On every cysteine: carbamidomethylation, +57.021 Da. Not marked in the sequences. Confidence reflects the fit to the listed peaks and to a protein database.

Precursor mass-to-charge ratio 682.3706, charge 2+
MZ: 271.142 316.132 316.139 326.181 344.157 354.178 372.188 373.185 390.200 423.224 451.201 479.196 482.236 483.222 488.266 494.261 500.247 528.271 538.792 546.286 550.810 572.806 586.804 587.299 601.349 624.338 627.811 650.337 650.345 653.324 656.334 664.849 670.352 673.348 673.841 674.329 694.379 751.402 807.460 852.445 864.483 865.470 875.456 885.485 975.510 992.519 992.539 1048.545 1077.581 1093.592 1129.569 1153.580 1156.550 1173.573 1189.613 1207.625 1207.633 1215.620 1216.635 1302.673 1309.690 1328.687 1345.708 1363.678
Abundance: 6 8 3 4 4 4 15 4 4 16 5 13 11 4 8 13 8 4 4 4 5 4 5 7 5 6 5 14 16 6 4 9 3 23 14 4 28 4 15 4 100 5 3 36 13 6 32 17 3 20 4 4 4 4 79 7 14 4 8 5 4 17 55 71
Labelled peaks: 864.483 y8; 1189.613 y11-H2O; 992.539 y9; 694.379 y6; 1093.592 y10; 423.224 y3; 807.460 y7; 372.188 b4; 1207.633 y11; 494.261 y4; 975.510 y9-NH3; 482.236 b5-H2O; 488.266 y9-NH3++; 500.247 b5; 271.142 b3; 653.324 b7-NH3; 354.178 b4-H2O; 483.222 b5-NH3; 344.157 int NTQ; 670.352 b7
Top candidate: GVNTQGLVTAFEK
Confidence in the match: confident, 99%
Lower-ranked matches: nothing close
PTMs: none
Monoisotopic mass: 1362.7143 Da
Mass error: +9.0 ppm
Intensity explained: 48%
Bonds covered: 8 of 12
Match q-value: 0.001
Neutral mass: 1362.727 Da
Order taken from the database: G1-V2, V8-T9, F11-K13
Another precursor seems to contribute: M(ox)PAYPWLVENK, charge 2, m/z 682.35; its peaks: 316.132 b3; 390.200 y3; 479.196 b4; 885.485 y7; 1048.545 y8; 1216.635 y10

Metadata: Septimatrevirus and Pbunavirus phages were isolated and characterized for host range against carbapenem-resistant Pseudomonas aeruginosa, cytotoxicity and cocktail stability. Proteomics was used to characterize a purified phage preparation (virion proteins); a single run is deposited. Proteolytic enzyme: trypsin. The instrument was timsTOF HT.